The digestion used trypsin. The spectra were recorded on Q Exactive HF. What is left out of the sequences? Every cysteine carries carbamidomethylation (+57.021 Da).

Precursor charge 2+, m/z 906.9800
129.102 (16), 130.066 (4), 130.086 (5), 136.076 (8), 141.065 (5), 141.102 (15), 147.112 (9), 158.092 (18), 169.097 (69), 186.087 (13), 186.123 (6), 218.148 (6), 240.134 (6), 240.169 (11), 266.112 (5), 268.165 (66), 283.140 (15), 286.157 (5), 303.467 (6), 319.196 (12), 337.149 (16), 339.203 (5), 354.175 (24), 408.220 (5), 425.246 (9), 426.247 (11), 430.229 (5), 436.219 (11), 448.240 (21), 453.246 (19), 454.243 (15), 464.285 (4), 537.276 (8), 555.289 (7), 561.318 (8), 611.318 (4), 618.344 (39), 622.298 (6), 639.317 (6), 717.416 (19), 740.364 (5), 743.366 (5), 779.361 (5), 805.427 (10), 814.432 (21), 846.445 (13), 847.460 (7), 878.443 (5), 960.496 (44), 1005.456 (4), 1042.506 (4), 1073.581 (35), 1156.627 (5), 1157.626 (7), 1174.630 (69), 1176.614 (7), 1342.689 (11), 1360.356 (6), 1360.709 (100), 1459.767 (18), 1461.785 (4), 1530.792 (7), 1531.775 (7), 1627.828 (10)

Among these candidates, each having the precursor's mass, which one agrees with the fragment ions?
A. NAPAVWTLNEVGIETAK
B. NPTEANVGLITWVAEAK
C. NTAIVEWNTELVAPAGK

A
In terms of matched b and y ions, the counts are 21 for A, 2 for B and 1 for C.

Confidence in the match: 0.99
Explained peaks: 147.112 (y1); 218.148 (y2); 319.196 (y3); 448.240 (y4); 561.318 (y5); 618.344 (y6); 717.416 (y7); 846.445 (y8); 960.496 (y9); 1073.581 (y10); 1174.630 (y11); 1360.709 (y12); 1459.767 (y13); 1530.792 (y14); 814.432 (y15++); 186.087 (b2); 283.140 (b3); 354.175 (b4); 453.246 (b5); 639.317 (b6); 740.364 (b7); 129.102 (y1-H2O); 130.086 (y1-NH3); 430.229 (y4-H2O); 1156.627 (y11-H2O); 1342.689 (y12-H2O); 805.427 (y15-H2O++); 266.112 (b3-NH3); 337.149 (b4-NH3); 436.219 (b5-NH3); 622.298 (b6-NH3); 158.092 (a2); 425.246 (a5); 141.102 (int. AP-CO); 169.097 (int. AP); 240.134 (int. APA); 268.165 (int. PAV); 339.203 (int. APAV); 454.243 (int. PAVW); 555.289 (int. PAVWT); 1157.626 (y11-H2O 13C)